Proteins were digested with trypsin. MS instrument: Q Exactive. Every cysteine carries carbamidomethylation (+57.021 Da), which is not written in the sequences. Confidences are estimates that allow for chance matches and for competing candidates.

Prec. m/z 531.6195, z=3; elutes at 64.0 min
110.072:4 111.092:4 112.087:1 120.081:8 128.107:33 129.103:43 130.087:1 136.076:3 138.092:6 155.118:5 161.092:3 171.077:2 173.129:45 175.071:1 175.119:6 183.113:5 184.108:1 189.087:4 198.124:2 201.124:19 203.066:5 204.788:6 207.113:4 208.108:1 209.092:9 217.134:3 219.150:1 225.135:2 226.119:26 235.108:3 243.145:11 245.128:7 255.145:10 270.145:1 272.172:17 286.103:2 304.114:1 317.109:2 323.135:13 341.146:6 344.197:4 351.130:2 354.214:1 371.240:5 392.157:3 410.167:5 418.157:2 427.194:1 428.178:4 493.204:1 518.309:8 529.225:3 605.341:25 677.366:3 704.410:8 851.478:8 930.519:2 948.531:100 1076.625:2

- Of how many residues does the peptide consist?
  Length: 14 residues.

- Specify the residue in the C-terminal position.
  Arginine, symbol R.

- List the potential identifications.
    VTSDNKPFVSFVPR [high]

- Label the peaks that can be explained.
  y8 at 948.531; a2 at 173.129; y5 at 605.341; b2 at 201.124; y2 at 272.172; int. NK at 243.145; y2-NH3 at 255.145; y6 at 704.410; Imm-F at 120.081; y4 at 518.309; y7 at 851.478; int. PF at 245.128; y1 at 175.119; y3 at 371.240; b2-H2O at 183.113; int. SD at 203.066; int. SF-CO at 207.113; y6-NH3++ at 344.197; int. TS at 189.087; int. SF at 235.108; int. PFVSFV at 677.366; int. TS-CO at 161.092; int. PF-CO at 217.134; int. TS-H2O at 171.077; int. TSDN at 418.157; int. TSD-H2O at 286.103; y8-H2O at 930.519; int. SDN at 317.109; y9 at 1076.625; int. SD-CO at 175.071; int. TSD at 304.114; Imm-R-NH3 at 112.087; y3-NH3 at 354.214; b3-H2O at 270.145

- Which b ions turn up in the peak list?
  b2.